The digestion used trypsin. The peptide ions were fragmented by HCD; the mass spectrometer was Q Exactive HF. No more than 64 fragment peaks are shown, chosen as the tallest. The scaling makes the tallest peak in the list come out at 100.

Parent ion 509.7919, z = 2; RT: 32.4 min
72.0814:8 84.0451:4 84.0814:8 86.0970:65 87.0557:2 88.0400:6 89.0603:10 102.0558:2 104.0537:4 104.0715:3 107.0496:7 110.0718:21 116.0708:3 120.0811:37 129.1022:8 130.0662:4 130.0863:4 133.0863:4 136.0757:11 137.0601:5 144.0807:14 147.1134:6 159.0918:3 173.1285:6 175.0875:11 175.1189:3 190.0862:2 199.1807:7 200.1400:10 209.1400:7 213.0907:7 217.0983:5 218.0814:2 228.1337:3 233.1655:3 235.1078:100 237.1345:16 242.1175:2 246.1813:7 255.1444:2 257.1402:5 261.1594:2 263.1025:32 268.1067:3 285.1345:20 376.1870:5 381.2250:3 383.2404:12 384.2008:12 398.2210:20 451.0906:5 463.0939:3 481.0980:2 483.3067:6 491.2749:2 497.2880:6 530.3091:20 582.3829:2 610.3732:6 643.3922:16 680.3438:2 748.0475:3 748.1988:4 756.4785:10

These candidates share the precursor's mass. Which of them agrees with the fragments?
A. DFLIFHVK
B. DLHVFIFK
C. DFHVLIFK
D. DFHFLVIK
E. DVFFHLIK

DFLIFHVK (A).

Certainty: 99%
Matched peaks: 147.1134: y1, 246.1813: y2, 383.2404: y3, 530.3091: y4, 643.3922: y5, 756.4785: y6, 263.1025: b2, 376.1870: b3, 129.1022: y1-H2O, 130.0863: y1-NH3, 88.0400: a1, 235.1078: a2, 209.1400: internal HV-CO, 233.1655: internal FL-CO, 237.1345: internal HV, 257.1402: internal FH-CO, 261.1594: internal FL, 285.1345: internal FH, 384.2008: internal FHV, 398.2210: internal IFH, 497.2880: internal IFHV, 72.0814: imm V, 84.0814: imm K-NH3, 86.0970: imm L/I, 110.0718: imm H, 120.0811: imm F